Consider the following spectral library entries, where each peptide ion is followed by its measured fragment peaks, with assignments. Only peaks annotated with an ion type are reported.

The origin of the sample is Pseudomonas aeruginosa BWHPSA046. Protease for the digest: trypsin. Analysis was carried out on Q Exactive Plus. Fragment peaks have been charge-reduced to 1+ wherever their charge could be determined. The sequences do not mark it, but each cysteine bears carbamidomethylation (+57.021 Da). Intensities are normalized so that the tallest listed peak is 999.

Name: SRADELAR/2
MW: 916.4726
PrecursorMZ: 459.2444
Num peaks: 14
86.10 28 Imm-L/I
158.09 25 y1-NH3+
175.12 65 y1+
227.11 22 b2-NH3+
229.13 17 y2-NH3+
359.24 16 y3+
430.20 30 b4+
488.28 23 y4+
559.25 23 b5+
603.31 18 y5+
672.33 19 b6+
674.35 54 y6+
743.37 20 b7+
917.48 999 precursor+
Conf.: 99%

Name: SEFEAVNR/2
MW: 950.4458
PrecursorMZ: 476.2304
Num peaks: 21
72.08 168 Imm-V
84.05 37 Imm-E-H2O
87.06 37 Imm-N
102.06 61 Imm-E
120.08 613 Imm-F
143.12 612 AV-CO internal
158.09 35 y1-NH3+
171.11 129 AV internal
175.12 138 y1+
189.09 661 a2+
217.08 519 b2+
249.12 179 EF-CO internal
272.14 56 y2-NH3+
277.12 158 EF internal
289.16 72 y2+
348.16 50 FEA internal
388.23 150 y3+
459.27 685 y4+
570.30 55 y5-H2O+
588.31 554 y5+
735.38 999 y6+
Conf.: 99%

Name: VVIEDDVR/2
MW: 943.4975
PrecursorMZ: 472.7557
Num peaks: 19
72.08 740 Imm-V
84.05 34 Imm-E-H2O
86.10 554 Imm-L/I
102.06 47 Imm-E
112.09 13 Imm-R-NH3
171.15 764 a2+
175.12 149 y1+
185.17 38 VI-CO internal
199.14 303 b2+
213.16 23 VI internal
215.14 72 IE-CO internal
243.13 45 IE internal
274.19 390 y2+
373.69 23 y6++
389.21 44 y3+
504.24 123 y4+
633.28 355 y5+
746.37 999 y6+
845.43 93 y7+
Conf.: 99%

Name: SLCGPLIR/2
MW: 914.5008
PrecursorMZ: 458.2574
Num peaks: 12
70.07 165 Imm-P
86.10 999 Imm-L/I
133.04 278 Imm-C(cam)
173.13 901 a2+
175.12 208 y1+
201.12 170 b2+
218.06 34 CG internal
249.67 60 y4++
274.12 28 LC internal
498.34 158 y4+
555.36 402 y5+
715.39 913 y6+
Conf.: 90%

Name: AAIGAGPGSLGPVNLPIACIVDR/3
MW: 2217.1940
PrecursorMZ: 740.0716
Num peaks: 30
175.12 65 y1+
183.15 65 LP-CO internal
200.14 27 NL-CO internal
211.14 41 LP internal
228.14 16 NL internal
282.18 17 PIA internal
311.17 29 PVN internal
313.19 19 b4+
366.21 15 b5-H2O+
368.19 20 GPVN internal
384.22 36 b5+
389.22 22 y3+
412.22 12 PGSLG internal
441.25 19 b6+
502.30 25 y4+
662.33 77 y5+
682.35 15 b9+
733.37 184 y6+
777.43 34 b10-H2O+
795.43 30 b10+
834.44 28 b11-H2O+
846.45 83 y7+
852.46 83 b11+
943.50 999 y8+
1048.58 26 b13+
1056.59 36 y9+
1162.61 43 b14+
1170.63 81 y10+
1275.71 25 b15+
1423.77 27 y13+
Conf.: 99%

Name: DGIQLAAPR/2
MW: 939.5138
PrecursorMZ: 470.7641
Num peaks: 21
70.07 128 Imm-P
84.05 62 Imm-Q-NH3
86.10 999 Imm-L/I
101.07 135 Imm-Q
143.12 45 GI-CO internal
158.09 25 y1-NH3+
171.11 36 GI internal
173.06 24 b2+
175.12 140 y1+
214.16 30 IQ-CO internal
242.15 55 IQ internal
255.15 62 y2-NH3+
258.14 52 a3+
272.17 83 y2+
286.14 49 b3+
343.21 76 y3+
414.20 18 b4+
414.25 235 y4+
527.33 278 y5+
638.36 82 y6-NH3+
655.39 312 y6+
Conf.: 99%